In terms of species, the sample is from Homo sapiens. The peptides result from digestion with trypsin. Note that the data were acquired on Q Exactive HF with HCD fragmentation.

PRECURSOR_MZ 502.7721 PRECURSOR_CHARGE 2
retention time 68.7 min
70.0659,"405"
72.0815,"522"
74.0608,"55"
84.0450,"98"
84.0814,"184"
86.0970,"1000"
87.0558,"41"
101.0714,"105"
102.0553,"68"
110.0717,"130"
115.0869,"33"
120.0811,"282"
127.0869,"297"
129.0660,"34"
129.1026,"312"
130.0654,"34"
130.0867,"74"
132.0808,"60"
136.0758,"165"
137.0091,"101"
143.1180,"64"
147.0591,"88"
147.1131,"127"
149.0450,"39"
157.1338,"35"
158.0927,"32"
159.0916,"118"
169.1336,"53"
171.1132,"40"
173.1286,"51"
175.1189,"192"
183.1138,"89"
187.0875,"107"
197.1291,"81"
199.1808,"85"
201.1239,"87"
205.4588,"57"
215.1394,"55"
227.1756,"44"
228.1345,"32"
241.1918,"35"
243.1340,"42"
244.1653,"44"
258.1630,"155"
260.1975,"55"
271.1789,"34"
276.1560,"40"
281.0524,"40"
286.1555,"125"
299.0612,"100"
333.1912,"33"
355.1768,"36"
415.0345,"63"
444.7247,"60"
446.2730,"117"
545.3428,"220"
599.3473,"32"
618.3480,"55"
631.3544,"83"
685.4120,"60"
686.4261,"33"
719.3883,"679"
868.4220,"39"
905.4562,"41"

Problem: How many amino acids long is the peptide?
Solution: Number of residues: 8.

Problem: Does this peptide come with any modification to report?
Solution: Yes, the following: propionamide on C3.

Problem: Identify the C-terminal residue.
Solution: Arginine, i.e. R.

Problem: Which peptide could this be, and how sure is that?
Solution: VWC(+71.04)VASLR (0.90)

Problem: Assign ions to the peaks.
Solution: 72.0815 is imm V | 86.0970 is imm L/I | 143.1180 is internal VA-CO | 158.0927 is y1-NH3 | 159.0916 is imm W | 171.1132 is internal VA | 173.1286 is internal SL-CO | 175.1189 is y1 | 183.1138 is internal SL-H2O | 201.1239 is internal SL | 258.1630 is a2 | 271.1789 is y2-NH3 | 286.1555 is b2 | 444.7247 is y7-NH3²⁺ | 446.2730 is y4 | 545.3428 is y5 | 719.3883 is y6

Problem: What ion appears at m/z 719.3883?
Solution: The ion observed at m/z 719.3883 is y6. It represents the last 6 residues (CVASLR), charge 1+.

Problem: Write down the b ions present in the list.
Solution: b2.

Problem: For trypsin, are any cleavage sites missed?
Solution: Zero missed sites.

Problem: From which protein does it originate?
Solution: Coatomer subunit beta' (COPB2, P35606), residues 274 to 281.